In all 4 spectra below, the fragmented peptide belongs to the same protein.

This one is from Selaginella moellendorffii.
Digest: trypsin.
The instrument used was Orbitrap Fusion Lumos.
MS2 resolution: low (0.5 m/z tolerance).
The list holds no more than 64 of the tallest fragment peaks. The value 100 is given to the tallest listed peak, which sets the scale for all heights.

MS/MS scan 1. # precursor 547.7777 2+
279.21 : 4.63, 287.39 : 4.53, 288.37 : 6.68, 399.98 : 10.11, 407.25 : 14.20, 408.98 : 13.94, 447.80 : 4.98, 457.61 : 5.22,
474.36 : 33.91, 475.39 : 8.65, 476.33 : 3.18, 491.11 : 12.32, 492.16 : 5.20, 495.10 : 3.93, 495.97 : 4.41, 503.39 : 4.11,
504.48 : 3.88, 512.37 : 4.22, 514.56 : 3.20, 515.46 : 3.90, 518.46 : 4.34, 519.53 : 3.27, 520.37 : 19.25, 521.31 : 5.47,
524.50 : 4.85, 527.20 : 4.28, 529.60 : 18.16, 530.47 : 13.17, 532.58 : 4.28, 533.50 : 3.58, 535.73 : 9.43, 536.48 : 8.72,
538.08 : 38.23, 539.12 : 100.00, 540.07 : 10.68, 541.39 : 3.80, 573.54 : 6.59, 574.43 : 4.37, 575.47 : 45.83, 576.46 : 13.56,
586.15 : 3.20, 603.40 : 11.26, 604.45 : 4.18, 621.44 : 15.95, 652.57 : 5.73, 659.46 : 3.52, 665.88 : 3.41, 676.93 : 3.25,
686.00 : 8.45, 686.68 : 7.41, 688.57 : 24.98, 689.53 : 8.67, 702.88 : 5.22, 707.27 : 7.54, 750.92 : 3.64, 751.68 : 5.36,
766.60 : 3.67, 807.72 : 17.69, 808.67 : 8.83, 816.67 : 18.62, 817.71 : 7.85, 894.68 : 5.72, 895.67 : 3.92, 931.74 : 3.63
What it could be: {"YDQLTGELR": "high"}
Peak annotations: parent-H2O²⁺ 539.12; y5 575.47; y4 474.36; y6 688.57; b4 520.37; y7 816.67; b5 621.44; b3 407.25; y7²⁺ 408.98; y5 13C 576.46; b5-H2O 603.40; y7-H2O²⁺ 399.98; y6 13C 689.53; y4 13C 475.39; y7 13C 817.71; y2 288.37; b4 13C 521.31; b2 279.21; b4-NH3 503.39

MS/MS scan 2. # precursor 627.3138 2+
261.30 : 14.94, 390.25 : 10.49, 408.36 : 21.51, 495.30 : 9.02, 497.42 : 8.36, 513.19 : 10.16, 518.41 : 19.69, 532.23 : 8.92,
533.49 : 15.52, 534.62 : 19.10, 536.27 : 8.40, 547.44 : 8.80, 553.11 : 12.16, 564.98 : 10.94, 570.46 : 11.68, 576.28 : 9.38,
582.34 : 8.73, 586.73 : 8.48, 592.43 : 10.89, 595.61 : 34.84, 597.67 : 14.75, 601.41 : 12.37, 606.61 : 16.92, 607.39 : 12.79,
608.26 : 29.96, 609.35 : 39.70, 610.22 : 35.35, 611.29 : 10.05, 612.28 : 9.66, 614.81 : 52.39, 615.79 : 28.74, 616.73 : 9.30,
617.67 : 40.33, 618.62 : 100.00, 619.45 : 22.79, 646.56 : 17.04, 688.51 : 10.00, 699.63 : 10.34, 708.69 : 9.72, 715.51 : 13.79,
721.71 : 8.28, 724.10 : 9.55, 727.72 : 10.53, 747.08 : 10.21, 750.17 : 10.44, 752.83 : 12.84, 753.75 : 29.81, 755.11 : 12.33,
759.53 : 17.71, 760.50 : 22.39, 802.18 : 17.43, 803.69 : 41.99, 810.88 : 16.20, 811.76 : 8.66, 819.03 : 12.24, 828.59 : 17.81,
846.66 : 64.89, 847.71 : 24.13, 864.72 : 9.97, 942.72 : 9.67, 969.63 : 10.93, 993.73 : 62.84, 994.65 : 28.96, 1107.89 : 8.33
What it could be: {"M(+15.99)LFSLQQENK": "high"}
Peak annotations: parent-H2O²⁺ 618.62; y7 846.66; y8 993.73; y8 13C 994.65; y7 13C 847.71; b3 408.36; y4 518.41; y7-H2O 828.59; y6 759.53; y5 646.56; y2 or b2 261.30; y3 or b3-H2O 390.25; b7 864.72; b4 495.30

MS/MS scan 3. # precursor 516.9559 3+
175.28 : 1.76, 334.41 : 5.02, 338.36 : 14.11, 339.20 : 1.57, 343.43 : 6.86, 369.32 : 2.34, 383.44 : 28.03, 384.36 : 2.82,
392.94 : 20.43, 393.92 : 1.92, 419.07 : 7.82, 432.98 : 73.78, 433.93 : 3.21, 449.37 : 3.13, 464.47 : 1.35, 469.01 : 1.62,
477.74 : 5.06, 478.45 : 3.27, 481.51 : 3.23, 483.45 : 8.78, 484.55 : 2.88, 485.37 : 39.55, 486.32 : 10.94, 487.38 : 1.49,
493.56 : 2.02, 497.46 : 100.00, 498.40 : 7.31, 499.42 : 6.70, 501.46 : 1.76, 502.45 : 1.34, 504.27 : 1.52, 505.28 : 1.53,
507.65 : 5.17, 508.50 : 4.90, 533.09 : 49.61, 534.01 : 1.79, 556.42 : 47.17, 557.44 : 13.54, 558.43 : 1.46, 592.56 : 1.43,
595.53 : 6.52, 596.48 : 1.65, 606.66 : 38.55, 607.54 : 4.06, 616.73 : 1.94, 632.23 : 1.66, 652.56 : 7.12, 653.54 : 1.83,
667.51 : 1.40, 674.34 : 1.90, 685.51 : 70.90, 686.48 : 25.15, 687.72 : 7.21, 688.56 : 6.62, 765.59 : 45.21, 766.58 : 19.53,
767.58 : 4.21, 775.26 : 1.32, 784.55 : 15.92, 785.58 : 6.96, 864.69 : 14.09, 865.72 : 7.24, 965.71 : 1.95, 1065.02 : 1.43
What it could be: {"RPELVGLVEAFYR": "high"}
Peak annotations: b9²⁺ 497.46; b8²⁺ 432.98; y5 685.51; b10²⁺ 533.09; y4 556.42; b7 765.59; y3 485.37; b11²⁺ 606.66; b3 or b7²⁺ 383.44; y5 13C 686.48; y6²⁺ 392.94; b7 13C 766.58; y6 784.55; y2 338.36; b8 864.69; y4 13C 557.44; y3 13C 486.32; b8 13C 865.72; b6 652.56; y6 13C 785.58; y5²⁺ 343.43; b5 595.53; y7²⁺ 449.37; b6 13C 653.54; b5 13C 596.48

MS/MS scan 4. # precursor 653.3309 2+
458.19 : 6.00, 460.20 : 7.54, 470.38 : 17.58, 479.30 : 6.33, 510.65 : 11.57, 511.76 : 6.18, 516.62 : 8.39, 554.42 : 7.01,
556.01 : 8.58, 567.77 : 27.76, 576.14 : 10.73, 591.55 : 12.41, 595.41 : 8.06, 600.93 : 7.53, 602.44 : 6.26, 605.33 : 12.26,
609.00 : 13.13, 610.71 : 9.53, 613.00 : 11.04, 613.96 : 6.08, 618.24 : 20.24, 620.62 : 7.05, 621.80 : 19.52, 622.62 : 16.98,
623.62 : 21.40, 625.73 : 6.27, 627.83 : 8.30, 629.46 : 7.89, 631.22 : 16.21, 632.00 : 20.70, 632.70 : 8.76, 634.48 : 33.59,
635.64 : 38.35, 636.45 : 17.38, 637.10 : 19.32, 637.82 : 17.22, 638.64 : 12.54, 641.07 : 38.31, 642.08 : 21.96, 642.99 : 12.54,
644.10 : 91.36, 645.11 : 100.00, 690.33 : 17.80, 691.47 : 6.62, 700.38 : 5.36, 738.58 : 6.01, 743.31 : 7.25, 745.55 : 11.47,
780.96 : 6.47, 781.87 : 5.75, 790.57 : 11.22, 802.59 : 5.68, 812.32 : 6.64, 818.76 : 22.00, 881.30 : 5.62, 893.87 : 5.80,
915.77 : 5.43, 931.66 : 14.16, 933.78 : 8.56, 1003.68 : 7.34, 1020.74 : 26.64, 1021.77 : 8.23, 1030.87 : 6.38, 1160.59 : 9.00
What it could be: {"ATISDKEGEVEK": "high"}
Peak annotations: parent-H2O²⁺ 644.10; y10²⁺ 567.77; y9 1020.74; y7 818.76; y11²⁺ 618.24; y6 690.33; b5-H2O 470.38; b9 931.66; b7 745.55; y8 933.78; y9 13C 1021.77; y9-NH3 1003.68; y6 13C 691.47; b10 1030.87; b8 802.59; y8-H2O 915.77

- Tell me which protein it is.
  NAB domain-containing protein (SELMODRAFT_183345, D8SWH7).

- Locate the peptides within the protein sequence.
  RPELVGLVEAFYR (57-69), YDQLTGELR (78-86), MLFSLQQENK (153-162), ATISDKEGEVEK (245-256).

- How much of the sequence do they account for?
  Of the 551 residues in the protein, the peptides cover 44, or 8%.